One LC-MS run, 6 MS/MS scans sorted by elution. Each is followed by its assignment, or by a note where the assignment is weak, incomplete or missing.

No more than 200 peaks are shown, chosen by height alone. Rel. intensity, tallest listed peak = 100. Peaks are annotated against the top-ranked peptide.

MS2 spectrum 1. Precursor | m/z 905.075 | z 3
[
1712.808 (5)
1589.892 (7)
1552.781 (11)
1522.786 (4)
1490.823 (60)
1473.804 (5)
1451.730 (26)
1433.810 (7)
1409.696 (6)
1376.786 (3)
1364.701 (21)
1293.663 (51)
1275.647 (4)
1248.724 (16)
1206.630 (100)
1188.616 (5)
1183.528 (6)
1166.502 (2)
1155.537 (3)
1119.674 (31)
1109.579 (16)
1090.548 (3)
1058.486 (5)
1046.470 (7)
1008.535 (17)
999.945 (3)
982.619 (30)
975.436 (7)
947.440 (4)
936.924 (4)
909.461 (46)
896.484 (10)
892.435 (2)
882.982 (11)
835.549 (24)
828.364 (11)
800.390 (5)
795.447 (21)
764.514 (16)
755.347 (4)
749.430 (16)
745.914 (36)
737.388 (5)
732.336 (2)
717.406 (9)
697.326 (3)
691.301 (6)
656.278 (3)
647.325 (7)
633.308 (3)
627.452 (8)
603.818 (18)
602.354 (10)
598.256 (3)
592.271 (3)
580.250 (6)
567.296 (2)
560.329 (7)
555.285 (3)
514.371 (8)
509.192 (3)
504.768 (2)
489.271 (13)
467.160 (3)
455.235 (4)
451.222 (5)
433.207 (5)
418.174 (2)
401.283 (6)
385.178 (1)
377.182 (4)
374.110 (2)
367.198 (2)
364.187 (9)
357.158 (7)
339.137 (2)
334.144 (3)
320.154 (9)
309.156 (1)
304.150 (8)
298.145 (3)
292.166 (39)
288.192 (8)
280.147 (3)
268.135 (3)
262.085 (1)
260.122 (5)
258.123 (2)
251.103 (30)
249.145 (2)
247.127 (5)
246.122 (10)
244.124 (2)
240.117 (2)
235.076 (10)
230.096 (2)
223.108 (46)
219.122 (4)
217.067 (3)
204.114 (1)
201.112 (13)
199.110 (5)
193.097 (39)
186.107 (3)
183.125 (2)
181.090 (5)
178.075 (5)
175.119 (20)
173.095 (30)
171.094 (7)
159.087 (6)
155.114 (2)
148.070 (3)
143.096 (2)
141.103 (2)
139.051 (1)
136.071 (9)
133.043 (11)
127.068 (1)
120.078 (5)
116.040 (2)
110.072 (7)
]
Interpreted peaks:
* 175.119 = y1
* 749.430 = y5
* 909.461 = y6
* 455.235 = y6²⁺
* 1008.535 = y7
* 504.768 = y7²⁺
* 1109.579 = y8
* 1206.630 = y9
* 603.818 = y9²⁺
* 1293.663 = y10
* 1364.701 = y11
* 1451.730 = y12
* 1552.781 = y13
* 1712.808 = y14
* 936.924 = y15²⁺
* 1058.486 = y18²⁺
* 251.103 = b2
* 364.187 = b3
* 451.222 = b4
* 598.256 = b5
* 697.326 = b6
* 892.435 = y6-NH3
* 1188.616 = y9-H2O
* 1275.647 = y10-H2O
* 999.945 = y17-H2O²⁺
* 433.207 = b4-H2O
* 580.250 = b5-H2O
* 223.108 = a2
* 235.076 = int. SM[+15.9949]
* 260.122 = int. TSA
* 262.085 = int. C[+57.0215]T
* 334.144 = int. SM[+15.9949]V
* 120.078 = imm. F
* 133.043 = imm. C(cam)
Best match: SYLSM[+15.9949]VGSC[+57.0215]C[+57.0215]TSASPTVC[+57.0215]FLK[+57.0215]ER (about even); else SYLSM[+15.9949]VGSC[+57.0215]C[+57.0215]TSASPTVC[+57.0215]FLKE[+57.0215]R (less likely)
The fragments leave the site open.

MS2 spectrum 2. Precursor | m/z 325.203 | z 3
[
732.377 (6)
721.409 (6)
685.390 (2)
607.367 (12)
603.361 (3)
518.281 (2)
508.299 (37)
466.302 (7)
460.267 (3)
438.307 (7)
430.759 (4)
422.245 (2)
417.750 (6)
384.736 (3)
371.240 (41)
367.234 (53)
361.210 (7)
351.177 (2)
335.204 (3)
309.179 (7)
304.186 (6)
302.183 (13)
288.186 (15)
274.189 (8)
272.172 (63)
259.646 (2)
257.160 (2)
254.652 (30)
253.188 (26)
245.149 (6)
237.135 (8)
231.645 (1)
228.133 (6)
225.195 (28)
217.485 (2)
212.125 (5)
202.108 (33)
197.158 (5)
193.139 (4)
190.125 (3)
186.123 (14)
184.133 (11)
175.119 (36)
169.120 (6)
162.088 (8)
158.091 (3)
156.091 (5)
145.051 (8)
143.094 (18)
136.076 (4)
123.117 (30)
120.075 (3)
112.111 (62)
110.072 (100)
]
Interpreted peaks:
* 175.119 = y1
* 272.172 = y2
* 371.240 = y3
* 186.123 = y3²⁺
* 508.299 = y4
* 254.652 = y4²⁺
* 607.367 = y5
* 304.186 = y5²⁺
* 721.409 = y6
* 361.210 = y6²⁺
* 417.750 = y7²⁺
* 253.188 = b2
* 367.234 = b3
* 466.302 = b4
* 603.361 = b5
* 302.183 = b5²⁺
* 158.091 = y1-NH3
* 112.111 = a1
* 225.195 = a2
* 438.307 = a4
* 228.133 = int. LN
* 237.135 = int. VH
* 351.177 = int. NVH
* 110.072 = imm. H
Best match: [+26.0157]-ILNVHVPR (highly likely)
Protein: BPI fold-containing family B member 2 (BPIFB2, Q8N4F0); Taxon: Homo sapiens

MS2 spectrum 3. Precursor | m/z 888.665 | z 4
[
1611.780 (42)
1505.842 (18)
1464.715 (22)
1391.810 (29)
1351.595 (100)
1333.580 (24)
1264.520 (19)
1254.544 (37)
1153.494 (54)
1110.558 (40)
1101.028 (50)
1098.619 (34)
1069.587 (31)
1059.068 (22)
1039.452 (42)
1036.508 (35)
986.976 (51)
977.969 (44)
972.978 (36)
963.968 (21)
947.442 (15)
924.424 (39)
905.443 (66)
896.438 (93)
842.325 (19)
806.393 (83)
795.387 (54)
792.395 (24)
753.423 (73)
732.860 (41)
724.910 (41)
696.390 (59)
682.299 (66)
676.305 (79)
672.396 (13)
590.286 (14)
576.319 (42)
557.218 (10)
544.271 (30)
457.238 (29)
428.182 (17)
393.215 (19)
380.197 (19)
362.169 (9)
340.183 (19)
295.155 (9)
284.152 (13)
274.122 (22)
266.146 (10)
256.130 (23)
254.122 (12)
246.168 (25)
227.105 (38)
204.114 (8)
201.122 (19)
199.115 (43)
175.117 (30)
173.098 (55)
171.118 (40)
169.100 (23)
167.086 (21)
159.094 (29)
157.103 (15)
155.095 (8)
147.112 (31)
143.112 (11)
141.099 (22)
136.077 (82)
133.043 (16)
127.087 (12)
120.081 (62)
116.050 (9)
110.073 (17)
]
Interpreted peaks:
* 175.117 = y1
* 682.299 = y5
* 795.387 = y6
* 924.424 = y7
* 1039.452 = y8
* 1153.494 = y9
* 1254.544 = y10
* 1351.595 = y11
* 676.305 = y11²⁺
* 274.122 = b2
* 1110.558 = b9
* 1464.715 = b12
* 732.860 = b12²⁺
* 1611.780 = b13
* 806.393 = b13²⁺
* 905.443 = b15²⁺
* 986.976 = b16²⁺
* 1036.508 = b17²⁺
* 1101.028 = b18²⁺
* 1333.580 = y11-H2O
* 896.438 = b15-H2O²⁺
* 977.969 = b16-H2O²⁺
* 362.169 = int. PTY
* 557.218 = int. PTNDE
* 590.286 = int. PTYVE
* 110.073 = imm. H
* 120.081 = imm. F
* 133.043 = imm. C(cam)
* 136.077 = imm. Y
Best match: LC[+57.0215]MAALKH[+57.0215]QPQEFPTYVEPTNDEIC[+57.0215]EAFR (less likely); else LC[+57.0215]MAALK[+57.0215]HQPQEFPTYVEPTNDEIC[+57.0215]EAFR (less likely)
The fragments leave the site open.

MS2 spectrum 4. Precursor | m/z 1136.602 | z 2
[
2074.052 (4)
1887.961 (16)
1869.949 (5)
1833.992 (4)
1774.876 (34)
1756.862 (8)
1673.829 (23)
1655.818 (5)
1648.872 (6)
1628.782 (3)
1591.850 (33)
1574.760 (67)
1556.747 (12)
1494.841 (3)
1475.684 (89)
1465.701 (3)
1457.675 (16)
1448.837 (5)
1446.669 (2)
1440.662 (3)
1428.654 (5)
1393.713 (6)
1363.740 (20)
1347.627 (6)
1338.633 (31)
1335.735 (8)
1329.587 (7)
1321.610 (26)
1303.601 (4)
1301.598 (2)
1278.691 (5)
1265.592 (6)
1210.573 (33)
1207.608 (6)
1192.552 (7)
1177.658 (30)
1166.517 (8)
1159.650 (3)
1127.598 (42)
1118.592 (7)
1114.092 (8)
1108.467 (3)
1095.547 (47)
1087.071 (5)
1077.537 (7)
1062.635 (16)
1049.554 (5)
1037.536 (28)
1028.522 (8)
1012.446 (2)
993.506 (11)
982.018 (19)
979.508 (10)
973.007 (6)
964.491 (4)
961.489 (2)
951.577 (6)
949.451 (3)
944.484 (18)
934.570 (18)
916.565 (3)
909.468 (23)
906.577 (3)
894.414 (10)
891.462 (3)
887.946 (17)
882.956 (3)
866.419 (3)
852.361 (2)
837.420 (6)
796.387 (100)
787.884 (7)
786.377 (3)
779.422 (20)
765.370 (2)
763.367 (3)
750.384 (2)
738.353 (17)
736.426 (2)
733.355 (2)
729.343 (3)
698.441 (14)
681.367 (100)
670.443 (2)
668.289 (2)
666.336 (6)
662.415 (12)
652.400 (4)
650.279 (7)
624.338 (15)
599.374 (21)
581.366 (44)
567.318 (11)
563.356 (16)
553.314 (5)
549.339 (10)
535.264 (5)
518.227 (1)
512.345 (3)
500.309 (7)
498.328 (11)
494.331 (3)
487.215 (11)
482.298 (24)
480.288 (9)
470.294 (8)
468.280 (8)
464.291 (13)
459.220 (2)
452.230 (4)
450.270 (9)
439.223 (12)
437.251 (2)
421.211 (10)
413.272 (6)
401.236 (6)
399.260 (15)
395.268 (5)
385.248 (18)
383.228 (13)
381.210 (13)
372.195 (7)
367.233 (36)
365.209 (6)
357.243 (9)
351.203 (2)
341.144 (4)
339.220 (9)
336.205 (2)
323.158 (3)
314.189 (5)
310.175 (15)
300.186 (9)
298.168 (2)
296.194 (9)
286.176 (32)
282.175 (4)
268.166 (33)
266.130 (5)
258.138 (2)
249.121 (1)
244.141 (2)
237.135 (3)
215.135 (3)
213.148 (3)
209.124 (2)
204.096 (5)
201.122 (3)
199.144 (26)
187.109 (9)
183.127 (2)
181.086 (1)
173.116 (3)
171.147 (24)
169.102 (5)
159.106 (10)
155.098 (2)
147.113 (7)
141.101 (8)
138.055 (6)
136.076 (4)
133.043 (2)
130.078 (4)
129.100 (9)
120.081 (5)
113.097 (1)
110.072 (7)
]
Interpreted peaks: none
Best match: no confident match

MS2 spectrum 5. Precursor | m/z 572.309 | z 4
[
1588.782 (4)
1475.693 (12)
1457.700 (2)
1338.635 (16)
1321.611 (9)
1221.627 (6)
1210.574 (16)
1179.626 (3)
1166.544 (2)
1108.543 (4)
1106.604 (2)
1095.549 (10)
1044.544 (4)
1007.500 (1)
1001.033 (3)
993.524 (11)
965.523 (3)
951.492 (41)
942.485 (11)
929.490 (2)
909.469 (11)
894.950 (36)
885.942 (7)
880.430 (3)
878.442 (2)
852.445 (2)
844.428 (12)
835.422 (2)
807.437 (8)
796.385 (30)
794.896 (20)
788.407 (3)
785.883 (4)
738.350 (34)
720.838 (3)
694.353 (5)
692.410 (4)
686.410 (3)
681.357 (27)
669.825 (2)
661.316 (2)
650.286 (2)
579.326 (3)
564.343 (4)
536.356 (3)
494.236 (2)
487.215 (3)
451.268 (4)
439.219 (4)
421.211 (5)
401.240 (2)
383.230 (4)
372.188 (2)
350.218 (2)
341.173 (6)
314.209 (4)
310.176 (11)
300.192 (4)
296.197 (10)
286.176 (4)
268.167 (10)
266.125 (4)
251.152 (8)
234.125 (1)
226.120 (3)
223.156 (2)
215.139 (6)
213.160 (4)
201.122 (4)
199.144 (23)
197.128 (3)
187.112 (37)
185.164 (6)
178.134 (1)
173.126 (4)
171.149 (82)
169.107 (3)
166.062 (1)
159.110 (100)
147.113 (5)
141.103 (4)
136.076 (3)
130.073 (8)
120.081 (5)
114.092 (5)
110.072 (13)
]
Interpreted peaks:
* 147.113 = y1
* 310.176 = y2
* 439.219 = y3
* 796.385 = y6
* 909.469 = y7
* 1095.549 = y8
* 1210.574 = y9
* 1338.635 = y10
* 669.825 = y10²⁺
* 1475.693 = y11
* 738.350 = y11²⁺
* 1588.782 = y12
* 794.896 = y12²⁺
* 844.428 = y13²⁺
* 894.950 = y14²⁺
* 951.492 = y15²⁺
* 1001.033 = y16²⁺
* 1044.544 = y17²⁺
* 199.144 = b2
* 286.176 = b3
* 421.211 = y3-H2O
* 1321.611 = y10-NH3
* 785.883 = y12-H2O²⁺
* 835.422 = y13-H2O²⁺
* 885.942 = y14-H2O²⁺
* 942.485 = y15-H2O²⁺
* 268.167 = b3-H2O
* 171.149 = a2
* 185.164 = int. VL-CO
* 197.128 = int. LT-H2O
* 201.122 = int. TV
* 213.160 = int. VL
* 215.139 = int. LT
* 223.156 = int. LH-CO
* 251.152 = int. LH
* 266.125 = int. HQ
* 296.197 = int. VLT-H2O
* 300.192 = int. SVL
* 314.209 = int. VLT
* 350.218 = int. VLH
* 401.240 = int. SVLT
* 451.268 = int. TVLH
* 487.215 = int. NGK[+58.0055]E
* 494.236 = int. LHQD
* 110.072 = imm. H
* 136.076 = imm. Y
Best match: VVSVLTVLHQDWLNGK[+58.0055]EYK (more likely than not)

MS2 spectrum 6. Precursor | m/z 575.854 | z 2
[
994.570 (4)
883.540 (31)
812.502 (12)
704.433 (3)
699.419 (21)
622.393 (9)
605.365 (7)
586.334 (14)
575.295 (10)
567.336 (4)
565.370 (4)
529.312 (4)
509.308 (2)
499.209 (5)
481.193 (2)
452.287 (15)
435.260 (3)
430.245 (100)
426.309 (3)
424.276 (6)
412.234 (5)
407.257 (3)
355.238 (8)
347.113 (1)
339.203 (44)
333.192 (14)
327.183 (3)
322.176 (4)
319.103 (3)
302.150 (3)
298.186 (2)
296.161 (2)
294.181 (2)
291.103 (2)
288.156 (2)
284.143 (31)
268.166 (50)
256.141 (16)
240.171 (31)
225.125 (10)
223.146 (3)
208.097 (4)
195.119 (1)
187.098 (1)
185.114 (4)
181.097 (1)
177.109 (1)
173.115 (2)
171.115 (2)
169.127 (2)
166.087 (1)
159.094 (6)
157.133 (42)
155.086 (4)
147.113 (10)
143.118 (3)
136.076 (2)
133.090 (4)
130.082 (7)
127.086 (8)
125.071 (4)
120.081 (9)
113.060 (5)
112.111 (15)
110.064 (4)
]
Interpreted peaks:
* 147.113 = y1
* 333.192 = y2
* 430.245 = y3
* 529.312 = y4
* 586.334 = y5
* 699.419 = y6
* 812.502 = y7
* 883.540 = y8
* 268.166 = b2
* 339.203 = b3
* 452.287 = b4
* 565.370 = b5
* 622.393 = b6
* 412.234 = y3-H2O
* 994.570 = y9-NH3
* 322.176 = b3-NH3
* 435.260 = b4-NH3
* 605.365 = b6-NH3
* 704.433 = b7-NH3
* 112.111 = a1
* 240.171 = a2
* 567.336 = parent-NH3²⁺
* 159.094 = imm. W
Best match: [+26.0157]-LQAILGVPWK (highly likely)
Protein: Angiotensinogen (AGT, P01019); Taxon: Homo sapiens

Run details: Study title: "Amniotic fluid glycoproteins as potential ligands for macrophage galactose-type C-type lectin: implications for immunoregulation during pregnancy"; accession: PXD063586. The origin of the sample is Homo sapiens. The study tests whether human amniotic fluid glycoproteins bind the macrophage galactose-type C-type lectin (MGL, CLEC10A), a possible immunoregulatory route during pregnancy. Amniotic fluid proteins were isolated by MGL pull-down and by the GalNAc-binding lectins WFL and VVL, and identified by LC-MS/MS. MGL-isolated proteins were also separated by gel into fractions. Sample details: material: amniotic fluid. The sample was digested using trypsin. These spectra were measured on Orbitrap Exploris 480.